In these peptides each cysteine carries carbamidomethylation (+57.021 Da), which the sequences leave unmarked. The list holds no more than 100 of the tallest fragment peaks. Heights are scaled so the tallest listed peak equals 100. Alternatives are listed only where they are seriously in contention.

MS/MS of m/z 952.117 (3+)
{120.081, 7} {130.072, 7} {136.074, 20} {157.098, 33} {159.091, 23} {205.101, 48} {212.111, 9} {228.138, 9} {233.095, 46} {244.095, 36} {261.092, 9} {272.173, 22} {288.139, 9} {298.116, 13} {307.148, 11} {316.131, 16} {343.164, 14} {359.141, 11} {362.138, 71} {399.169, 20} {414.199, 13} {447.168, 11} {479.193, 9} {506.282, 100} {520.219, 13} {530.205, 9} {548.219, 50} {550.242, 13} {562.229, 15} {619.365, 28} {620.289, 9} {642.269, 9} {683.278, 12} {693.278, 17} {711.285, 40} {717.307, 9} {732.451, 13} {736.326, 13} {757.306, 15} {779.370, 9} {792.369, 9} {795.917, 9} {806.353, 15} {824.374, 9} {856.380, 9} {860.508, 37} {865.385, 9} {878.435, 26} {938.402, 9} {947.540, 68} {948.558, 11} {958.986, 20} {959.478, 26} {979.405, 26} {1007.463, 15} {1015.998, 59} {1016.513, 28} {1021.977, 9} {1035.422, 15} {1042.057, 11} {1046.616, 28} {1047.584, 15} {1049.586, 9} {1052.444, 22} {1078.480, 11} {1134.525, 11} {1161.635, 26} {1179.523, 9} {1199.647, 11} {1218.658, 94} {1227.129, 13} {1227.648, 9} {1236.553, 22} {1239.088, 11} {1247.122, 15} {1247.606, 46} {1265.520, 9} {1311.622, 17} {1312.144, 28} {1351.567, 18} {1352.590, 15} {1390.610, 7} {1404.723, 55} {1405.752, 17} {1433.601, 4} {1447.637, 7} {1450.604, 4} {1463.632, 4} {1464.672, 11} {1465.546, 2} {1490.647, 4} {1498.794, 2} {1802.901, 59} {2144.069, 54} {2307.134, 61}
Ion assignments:
y(2)	272.173
y(4)	506.282
y(5)	619.365
y(6)	732.451
y(8)	860.508
y(9)	947.540
y(10)	1046.616
y(11)	1161.635
y(12)	1218.658
y(13)	1404.723
y(14)^2	795.917
y(16)	1802.901
y(17)^2	958.986
y(18)^2	1015.998
y(19)	2144.069
y(20)	2307.134
y(21)^2	1247.122
y(22)^2	1311.622
b(2)	233.095
b(3)	362.138
b(4)	548.219
b(5)	711.285
b(6)	824.374
b(7)	938.402
b(8)	1052.444
b(11)	1450.604
y(18)-17^2	1007.463
b(4)-18	530.205
b(5)-18	693.278
b(6)-18	806.353
b(8)-17	1035.422
b(11)-17	1433.601
a(2)	205.101
a(4)	520.219
int ME	261.092
int EW-18	298.116
int EW	316.131
int PDW	399.169
int MEW	447.168
int EWY	479.193
int PDWWG	642.269
imm(Y)	136.074
imm(W)	159.091
Peptide call: TMEWYINNPDWWGDVSGALLPHPR, secure
Modified residues: none
Elemental formula: C132H184N34O36S
Calculated monoisotopic mass: 2853.3333 Da
Matched intensity: 65%
Cleavages seen: 18 of 23
Measured neutral mass: 2853.329 Da
Probably mixed in: DQVAIDNFMVQQLDGTVNEWGWCK (3+, m/z 951.77): b(2) 244.095, b(3) 343.164, b(4) 414.199, y(4) 550.242, y(5) 736.326, y(7) 979.405, y(8) 1078.480, y(9) 1179.523, y(10) 1236.553, y(11) 1351.567

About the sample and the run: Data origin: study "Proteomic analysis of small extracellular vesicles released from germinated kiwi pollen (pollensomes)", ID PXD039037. Sample organism: Actinidia chinensis. Recorded for this sample: material: extracellular vesicles from pollen; treatment: germinated pollen; medium: germination medium (10% sucrose, boric acid, calcium nitrate). Cleaved with trypsin. Instrument | TripleTOF 6600.